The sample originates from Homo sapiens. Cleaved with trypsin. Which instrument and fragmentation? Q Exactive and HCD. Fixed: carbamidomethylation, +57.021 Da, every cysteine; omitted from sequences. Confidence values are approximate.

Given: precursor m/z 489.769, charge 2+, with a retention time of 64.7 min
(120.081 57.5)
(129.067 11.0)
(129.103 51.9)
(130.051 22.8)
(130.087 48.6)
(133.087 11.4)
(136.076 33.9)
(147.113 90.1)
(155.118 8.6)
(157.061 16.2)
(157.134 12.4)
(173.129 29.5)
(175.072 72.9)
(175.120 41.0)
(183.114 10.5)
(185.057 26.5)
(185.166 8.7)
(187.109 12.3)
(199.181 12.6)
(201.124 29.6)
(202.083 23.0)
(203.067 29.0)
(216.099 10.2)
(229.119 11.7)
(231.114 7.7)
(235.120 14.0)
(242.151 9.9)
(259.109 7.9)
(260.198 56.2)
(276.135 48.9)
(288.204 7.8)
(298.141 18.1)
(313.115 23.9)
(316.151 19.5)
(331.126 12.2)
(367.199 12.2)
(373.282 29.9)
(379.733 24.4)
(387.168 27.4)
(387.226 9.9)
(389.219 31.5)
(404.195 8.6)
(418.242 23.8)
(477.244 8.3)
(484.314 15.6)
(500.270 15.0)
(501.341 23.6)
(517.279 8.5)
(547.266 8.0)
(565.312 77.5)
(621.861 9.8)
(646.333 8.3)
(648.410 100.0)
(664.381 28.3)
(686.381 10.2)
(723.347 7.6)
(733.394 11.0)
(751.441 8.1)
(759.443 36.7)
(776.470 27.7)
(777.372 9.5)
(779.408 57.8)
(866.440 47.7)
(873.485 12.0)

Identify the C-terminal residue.
Lysine, K.

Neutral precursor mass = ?
Subtract 1.00728 from the m/z and multiply the result by 2: 977.523 Da.

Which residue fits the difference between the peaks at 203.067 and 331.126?
gap=128.059; residue=glutamine (Q); residue mass=128.059

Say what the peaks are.
ion	m/z
immonium F	120.081
y1-H2O	129.103
y1-NH3	130.087
y1	147.113
a2	175.072
b2-H2O	185.057
b2	203.067
internal SQ	216.099
internal QI	242.151
y2	260.198
internal QF	276.135
b3-H2O	313.115
b3	331.126
y3	373.282
internal FQI	389.219
internal QFQ	404.195
y4-NH3	484.314
y4	501.341
internal QFQI	517.279
y5	648.410
y6-NH3	759.443
y6	776.470

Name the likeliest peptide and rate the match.
DSQFQIIK
Probability correct: 99%

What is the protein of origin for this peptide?
U11/U12 small nuclear ribonucleoprotein 48 kDa protein (SNRNP48, Q6IEG0), residues 113 to 120.